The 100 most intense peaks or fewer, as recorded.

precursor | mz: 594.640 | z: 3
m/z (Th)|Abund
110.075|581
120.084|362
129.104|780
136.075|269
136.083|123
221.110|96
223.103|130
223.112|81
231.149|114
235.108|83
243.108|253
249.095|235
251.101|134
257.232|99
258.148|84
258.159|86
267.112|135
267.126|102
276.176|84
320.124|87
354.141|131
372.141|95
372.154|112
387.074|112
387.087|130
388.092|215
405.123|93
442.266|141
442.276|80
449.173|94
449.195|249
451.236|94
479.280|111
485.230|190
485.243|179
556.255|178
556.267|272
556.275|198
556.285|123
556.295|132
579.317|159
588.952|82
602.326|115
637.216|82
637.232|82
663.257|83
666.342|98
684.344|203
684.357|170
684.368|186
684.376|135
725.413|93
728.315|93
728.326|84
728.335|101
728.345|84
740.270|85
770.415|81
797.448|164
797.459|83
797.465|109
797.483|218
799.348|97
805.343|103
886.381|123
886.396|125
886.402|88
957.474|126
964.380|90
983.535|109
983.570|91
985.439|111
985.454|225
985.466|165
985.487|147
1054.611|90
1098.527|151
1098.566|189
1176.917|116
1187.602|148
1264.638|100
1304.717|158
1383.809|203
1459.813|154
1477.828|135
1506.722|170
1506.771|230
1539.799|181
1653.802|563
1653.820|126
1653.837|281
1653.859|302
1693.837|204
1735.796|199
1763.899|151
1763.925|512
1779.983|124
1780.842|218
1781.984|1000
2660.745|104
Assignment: KFSDSYASVIKALEHS
Assignment confidence: confident
Chemical formula: C80H124N20O26; Monoisotopic mass: 1780.8996 Da; Species: Homo sapiens; Measured neutral mass: 1780.898 Da
What each peak is: 243.108 y2 | 372.154 y3 | 485.230 y4 | 556.275 y5 | 684.368 y6 | 797.448 y7 | 983.535 y9 | 1054.611 y10 | 1506.722 y14 | 1653.820 y15 | 276.176 b2 | 728.326 b6 | 799.348 b7 | 886.396 b8 | 985.466 b9 | 1098.566 b10 | 1539.799 b14 | 770.415 b14^2+ | 354.141 y3-18 | 258.159 b2-18 | 957.474 a9 | 136.075 imm. Y

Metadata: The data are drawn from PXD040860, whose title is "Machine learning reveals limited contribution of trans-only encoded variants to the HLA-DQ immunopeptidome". In terms of species, the sample is from Homo sapiens. Recorded for this sample: run type: fraction series; strain: IHW09090; material: HLA-homozygous B lymphoblastoid cells; medium: RPMI with 15% fetal bovine serum and sodium pyruvate; extract: HLA-DQ-bound peptides (SPVL3 antibody affinity eluate); fraction: RP-HPLC fraction 24. The peptides were not produced by a protease digestion step. Run on TripleTOF 5600.